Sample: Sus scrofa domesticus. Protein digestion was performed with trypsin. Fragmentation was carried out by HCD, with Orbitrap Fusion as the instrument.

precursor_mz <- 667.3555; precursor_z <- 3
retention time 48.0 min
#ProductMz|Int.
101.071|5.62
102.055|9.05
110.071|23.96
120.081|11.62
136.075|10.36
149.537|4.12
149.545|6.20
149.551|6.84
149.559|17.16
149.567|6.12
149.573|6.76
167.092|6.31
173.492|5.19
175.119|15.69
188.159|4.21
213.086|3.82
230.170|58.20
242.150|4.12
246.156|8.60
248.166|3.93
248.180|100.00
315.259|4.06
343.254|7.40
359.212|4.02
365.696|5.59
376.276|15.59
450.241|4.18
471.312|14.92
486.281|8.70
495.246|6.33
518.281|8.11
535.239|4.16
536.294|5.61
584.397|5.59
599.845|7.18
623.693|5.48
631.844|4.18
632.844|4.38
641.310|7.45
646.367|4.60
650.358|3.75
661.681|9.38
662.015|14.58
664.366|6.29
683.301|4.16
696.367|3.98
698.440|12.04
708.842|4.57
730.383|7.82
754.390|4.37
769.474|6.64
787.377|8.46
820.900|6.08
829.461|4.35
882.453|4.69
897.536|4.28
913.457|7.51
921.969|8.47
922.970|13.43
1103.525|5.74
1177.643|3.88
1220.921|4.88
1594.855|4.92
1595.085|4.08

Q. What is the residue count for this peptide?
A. Residue count: 12.

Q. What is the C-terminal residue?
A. The residue is lysine (K).

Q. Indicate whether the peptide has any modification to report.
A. Yes. Modification list: a TMT 6/10/11-plex tag on the N-terminus, carbamidomethylation on C8, carbamidomethylation on H10, carbamidomethylation on C11 and a TMT 6/10/11-plex tag on K12.

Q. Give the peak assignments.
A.
m/z 376.28: y1
m/z 730.38: y3
m/z 365.70: y3(2+)
m/z 829.46: y4
m/z 495.25: y5(2+)
m/z 1103.53: y6
m/z 708.84: y9(2+)
m/z 343.25: b1
m/z 471.31: b2
m/z 584.40: b3
m/z 698.44: b4
m/z 769.47: b5
m/z 897.54: b6
m/z 820.90: y11-NH3(2+)
m/z 315.26: a1
m/z 661.68: precursor-NH3(3+)
m/z 101.07: Q immonium
m/z 110.07: H immonium
m/z 230.17: whole tag
m/z 662.02: precursor-NH3(3+) iso1

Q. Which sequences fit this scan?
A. (+229.16)-LQINAQNC(+57.02)VH(+57.02)C(+57.02)K(+229.16) (90%)

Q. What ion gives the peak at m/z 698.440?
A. m/z 698.440 represents b4, namely the first 4 residues (LQIN), charge 1+.

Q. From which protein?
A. Electron transfer flavoprotein-ubiquinone oxidoreductase, mitochondrial (ETFDH, P55931), residues 579 to 590.

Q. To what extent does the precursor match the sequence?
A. Theoretical m/z 667.3572; mass error -2.5 ppm.